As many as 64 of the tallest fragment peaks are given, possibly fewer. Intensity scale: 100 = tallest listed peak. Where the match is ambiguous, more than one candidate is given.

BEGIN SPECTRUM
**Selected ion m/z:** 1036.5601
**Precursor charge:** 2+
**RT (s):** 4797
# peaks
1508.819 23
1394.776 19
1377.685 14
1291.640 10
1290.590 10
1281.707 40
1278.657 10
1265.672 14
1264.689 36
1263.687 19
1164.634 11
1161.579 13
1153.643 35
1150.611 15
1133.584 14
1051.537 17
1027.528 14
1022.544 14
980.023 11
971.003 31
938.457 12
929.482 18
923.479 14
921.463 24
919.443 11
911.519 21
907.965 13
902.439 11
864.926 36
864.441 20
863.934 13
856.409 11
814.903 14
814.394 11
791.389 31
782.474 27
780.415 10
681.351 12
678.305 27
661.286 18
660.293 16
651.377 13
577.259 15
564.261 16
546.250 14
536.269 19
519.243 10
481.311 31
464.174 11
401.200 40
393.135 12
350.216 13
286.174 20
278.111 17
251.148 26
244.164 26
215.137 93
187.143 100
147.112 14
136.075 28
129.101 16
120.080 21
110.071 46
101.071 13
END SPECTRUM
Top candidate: TLADYNIQK(+114.04)ESTLHLVL (weak) or TLADYNIQK(+114.04)ESTLHLVI (weak)
I/L variants: identical fragment masses.
What each peak is (first sequence): 101.071 = imm Q | 110.071 = imm H | 136.075 = imm Y | 187.143 = a2 | 215.137 = b2 | 251.148 = internal-LH | 278.111 = internal-YN | 286.174 = b3 | 350.216 = internal-HLV | 393.135 = internal-DYN | 401.200 = b4 | 464.174 = internal-ADYN | 481.311 = y4 | 536.269 = a5 | 546.250 = b5-18 | 564.261 = b5 | 660.293 = b6-18 | 661.286 = b6-17 | 678.305 = b6 | 782.474 = y7 | 791.389 = b7 | 856.409 = b14-17^2 | 864.926 = b14^2 | 911.519 = y8 | 919.443 = b8 | 921.463 = b15^2 | 929.482 = y15^2 | 971.003 = b16^2 | 1027.528 = parent-18^2 | 1133.584 = a9 | 1153.643 = y9 | 1161.579 = b9 | 1263.687 = y10-18 | 1264.689 = y10-17 | 1281.707 = y10 | 1394.776 = y11 | 1508.819 = y12

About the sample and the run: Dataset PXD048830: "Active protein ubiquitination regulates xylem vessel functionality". The origin of the sample is Arabidopsis thaliana. Urea lysis, filter-aided trypsin digestion, K-ε-GG immunoaffinity enrichment of ubiquitinated peptides, label-free; EASY-nLC 1200 C18 115 min gradient, Q Exactive Plus, data-dependent TOP15. Proteins were subjected to digestion with trypsin. Instrument used: Q Exactive Plus. Fragmentation used: HCD.